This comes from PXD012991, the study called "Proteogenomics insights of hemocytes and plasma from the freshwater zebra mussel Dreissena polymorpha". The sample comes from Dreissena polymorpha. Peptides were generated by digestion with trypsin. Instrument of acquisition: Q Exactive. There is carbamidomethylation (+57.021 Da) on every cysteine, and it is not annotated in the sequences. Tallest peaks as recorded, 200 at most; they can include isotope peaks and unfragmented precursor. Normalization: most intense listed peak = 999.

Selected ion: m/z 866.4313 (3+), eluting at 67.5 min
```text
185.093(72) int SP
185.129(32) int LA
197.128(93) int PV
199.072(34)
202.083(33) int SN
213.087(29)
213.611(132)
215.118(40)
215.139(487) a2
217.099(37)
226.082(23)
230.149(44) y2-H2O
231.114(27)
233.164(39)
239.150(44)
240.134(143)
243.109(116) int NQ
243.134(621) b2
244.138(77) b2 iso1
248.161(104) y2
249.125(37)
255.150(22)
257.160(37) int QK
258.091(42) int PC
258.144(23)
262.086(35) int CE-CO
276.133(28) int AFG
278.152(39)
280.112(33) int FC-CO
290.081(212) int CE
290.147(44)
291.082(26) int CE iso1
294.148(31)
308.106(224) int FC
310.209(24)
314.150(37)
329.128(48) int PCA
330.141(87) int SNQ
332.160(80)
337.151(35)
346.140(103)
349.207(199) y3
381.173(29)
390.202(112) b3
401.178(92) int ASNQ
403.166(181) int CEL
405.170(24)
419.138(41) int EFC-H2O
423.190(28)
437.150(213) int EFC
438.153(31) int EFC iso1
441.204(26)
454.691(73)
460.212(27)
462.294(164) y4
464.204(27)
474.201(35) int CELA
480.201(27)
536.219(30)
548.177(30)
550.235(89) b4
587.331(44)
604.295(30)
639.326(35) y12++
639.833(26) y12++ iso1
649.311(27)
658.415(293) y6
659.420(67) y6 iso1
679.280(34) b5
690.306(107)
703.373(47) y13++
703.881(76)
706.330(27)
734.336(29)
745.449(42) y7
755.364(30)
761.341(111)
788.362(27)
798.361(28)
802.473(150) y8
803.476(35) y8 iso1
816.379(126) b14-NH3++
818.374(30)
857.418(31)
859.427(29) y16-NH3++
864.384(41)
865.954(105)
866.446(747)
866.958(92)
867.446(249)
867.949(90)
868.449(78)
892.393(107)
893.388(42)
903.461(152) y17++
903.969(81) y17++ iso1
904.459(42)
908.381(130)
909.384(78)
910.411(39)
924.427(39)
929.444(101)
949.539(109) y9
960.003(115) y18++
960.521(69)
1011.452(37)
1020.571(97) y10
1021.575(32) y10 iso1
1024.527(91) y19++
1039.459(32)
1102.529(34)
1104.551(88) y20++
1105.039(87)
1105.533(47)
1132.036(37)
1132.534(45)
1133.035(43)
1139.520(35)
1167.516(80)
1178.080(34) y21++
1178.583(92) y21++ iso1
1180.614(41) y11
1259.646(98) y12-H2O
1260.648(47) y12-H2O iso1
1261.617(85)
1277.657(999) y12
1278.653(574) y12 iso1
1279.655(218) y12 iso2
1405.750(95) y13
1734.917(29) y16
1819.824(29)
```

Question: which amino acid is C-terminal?
Lysine (K)

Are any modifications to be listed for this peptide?
Nope.

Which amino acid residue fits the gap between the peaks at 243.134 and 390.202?
Difference 147.068, in line with phenylalanine (F) (residue mass 147.068).

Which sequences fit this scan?
IEFCELASNQKPCAFGSPVLTTK (high)